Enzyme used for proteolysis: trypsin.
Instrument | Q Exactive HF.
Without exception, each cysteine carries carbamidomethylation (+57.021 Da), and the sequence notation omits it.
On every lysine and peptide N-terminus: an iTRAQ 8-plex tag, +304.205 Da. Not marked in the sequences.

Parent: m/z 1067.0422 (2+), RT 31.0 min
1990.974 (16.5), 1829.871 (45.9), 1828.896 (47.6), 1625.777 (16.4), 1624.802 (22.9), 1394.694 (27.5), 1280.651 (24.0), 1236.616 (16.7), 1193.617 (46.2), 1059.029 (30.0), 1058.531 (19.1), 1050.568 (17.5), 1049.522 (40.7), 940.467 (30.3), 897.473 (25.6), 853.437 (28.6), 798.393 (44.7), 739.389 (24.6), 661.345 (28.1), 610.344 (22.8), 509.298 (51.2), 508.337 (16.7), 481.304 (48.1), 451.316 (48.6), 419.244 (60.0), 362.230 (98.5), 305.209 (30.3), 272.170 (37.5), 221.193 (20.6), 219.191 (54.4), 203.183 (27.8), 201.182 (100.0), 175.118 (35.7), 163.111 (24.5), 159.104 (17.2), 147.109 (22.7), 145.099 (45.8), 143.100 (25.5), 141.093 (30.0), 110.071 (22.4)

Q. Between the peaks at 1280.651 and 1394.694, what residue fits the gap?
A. A gap of 114.043 fits asparagine (N), residue mass 114.043.

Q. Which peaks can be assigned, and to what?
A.
175.118 y_1 +R
272.170 y_2 +P
419.244 y_3 +F
661.345 y_5 +NQ
798.393 y_6 +H
897.473 y_7 +V
1193.617 y_10 +PAQ
1280.651 y_11 +S
1394.694 y_12 +N
1624.802 y_14 +TE
362.230 b_1 +G
509.298 b_2 +F
610.344 b_3 +T
739.389 b_4 +E
853.437 b_5 +N
940.467 b_6 +S
1236.616 b_9 +PAQ
481.304 a_2
1058.531 precursor-NH3 2+
110.071 imm(H)
1059.029 precursor-NH3 2+ M+1

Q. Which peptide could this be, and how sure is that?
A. GFTENSPAQVHNQFPR (99%)

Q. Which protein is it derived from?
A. Glycoside hydrolase family 31 TIM barrel domain-containing protein (C7M84_007924, A0A3R7M6W2), residues 406 to 421.

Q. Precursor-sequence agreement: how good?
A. Error -0.4 ppm vs. calculated m/z 1067.0426.

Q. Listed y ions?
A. y1, y2, y3, y5, y6, y7, y10, y11, y12 and y14.

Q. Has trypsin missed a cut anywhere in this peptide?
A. No missed cleavages.